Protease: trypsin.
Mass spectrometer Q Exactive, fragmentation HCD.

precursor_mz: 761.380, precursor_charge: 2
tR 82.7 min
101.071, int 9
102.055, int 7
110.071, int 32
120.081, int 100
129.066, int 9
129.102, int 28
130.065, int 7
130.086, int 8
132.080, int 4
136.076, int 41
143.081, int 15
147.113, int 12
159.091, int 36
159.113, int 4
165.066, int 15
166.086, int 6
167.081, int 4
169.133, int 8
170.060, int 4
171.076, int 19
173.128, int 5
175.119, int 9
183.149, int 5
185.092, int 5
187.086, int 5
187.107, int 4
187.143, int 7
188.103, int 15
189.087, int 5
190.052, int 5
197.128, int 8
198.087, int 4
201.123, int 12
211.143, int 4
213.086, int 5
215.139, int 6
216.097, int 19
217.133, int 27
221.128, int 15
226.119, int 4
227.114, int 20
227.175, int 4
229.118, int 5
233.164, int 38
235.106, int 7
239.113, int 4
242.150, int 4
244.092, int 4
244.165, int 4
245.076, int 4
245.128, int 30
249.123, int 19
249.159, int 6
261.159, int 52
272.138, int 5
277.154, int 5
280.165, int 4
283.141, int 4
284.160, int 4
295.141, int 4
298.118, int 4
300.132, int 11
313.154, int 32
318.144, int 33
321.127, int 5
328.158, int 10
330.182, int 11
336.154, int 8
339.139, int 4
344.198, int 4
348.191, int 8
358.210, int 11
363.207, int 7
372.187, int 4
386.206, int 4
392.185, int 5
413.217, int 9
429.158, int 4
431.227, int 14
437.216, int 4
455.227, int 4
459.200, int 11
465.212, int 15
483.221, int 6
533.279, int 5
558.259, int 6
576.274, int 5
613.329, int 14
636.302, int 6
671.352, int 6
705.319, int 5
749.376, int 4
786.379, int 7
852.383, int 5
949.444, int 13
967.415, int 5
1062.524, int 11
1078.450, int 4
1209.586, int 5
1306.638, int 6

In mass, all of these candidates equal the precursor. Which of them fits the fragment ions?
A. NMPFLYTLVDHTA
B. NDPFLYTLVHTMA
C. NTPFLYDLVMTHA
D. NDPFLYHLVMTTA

The answer is C, NTPFLYDLVMTHA.

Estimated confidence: highly likely
Peak assignments: 227.114 y2, 328.158 y3, 459.200 y4, 671.352 y6, 786.379 y7, 949.444 y8, 1062.524 y9, 1209.586 y10, 1306.638 y11, 216.097 b2, 313.154 b3, 198.087 b2-H2O, 295.141 b3-H2O, 188.103 a2, 344.198 internal LVM, 358.210 internal PFL, 636.302 internal PFLYD, 110.071 Imm-H, 120.081 Imm-F, 136.076 Imm-Y